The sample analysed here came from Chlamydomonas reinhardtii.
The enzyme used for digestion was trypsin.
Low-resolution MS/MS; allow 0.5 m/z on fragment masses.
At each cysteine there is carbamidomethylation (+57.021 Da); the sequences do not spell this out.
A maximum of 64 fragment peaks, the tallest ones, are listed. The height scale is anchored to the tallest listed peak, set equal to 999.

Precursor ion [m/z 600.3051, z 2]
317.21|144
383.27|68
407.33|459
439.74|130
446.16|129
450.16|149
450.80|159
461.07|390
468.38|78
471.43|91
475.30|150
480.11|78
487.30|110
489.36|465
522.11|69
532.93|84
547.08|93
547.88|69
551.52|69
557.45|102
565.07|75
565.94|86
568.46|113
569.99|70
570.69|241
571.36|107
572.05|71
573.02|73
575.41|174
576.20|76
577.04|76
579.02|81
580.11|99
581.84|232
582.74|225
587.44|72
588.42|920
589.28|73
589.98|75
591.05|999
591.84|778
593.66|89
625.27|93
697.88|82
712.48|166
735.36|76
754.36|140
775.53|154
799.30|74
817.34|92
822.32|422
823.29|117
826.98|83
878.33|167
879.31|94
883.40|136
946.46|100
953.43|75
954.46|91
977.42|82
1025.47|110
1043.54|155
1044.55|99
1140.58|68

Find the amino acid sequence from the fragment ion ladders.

Given a precursor m/z of 600.3051 and a charge of 2+, the neutral mass equals 1198.596 Da.

In the y series, reading runs from the C-terminus and begins at water plus a proton (19.018):
y 317.21: +298.19 = an unread stretch
y 446.16: +128.95 = E
y 575.41: +129.25 = E
y 817.34: +241.93 = a gap that may be E + L/I, or K/Q + N (this step gives no order)
y 946.46: +129.12 = E
y 1043.54: +97.08 = P
MH+ minus the last y ion: 156.06 = R

b series, N-terminal end first, starting from the mass of a proton (1.007):
b 383.27: +382.26 = an unread stretch
b 625.27: +242.00 = a gap that may be E + L/I, or K/Q + N (this step gives no order)
b 754.36: +129.09 = E
b 883.40: +129.04 = E
b 954.46: +71.06 = A
b 1025.47: +71.01 = A
From the last b ion to the whole peptide (MH+, less water): 156.12 = R

So far the sequence reads RPE{242.00}EEAAR, with masses in place of the unread parts.

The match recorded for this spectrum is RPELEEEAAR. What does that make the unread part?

LE weighs 242.127, for the gap of 242.00.
Peptide mass: 1198.594 Da (calculated).

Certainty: very high
Peak identities: 317.21 is y3+, 383.27 is b3+, 446.16 is y4+, 468.38 is a4+, 575.41 is y5+, 591.05 is precursor-H2O++, 625.27 is b5+, 754.36 is b6+, 799.30 is y7-H2O+, 817.34 is y7+, 883.40 is b7+, 946.46 is y8+, 954.46 is b8+, 1025.47 is b9+, 1043.54 is y9+, 1044.55 is y9+ iso1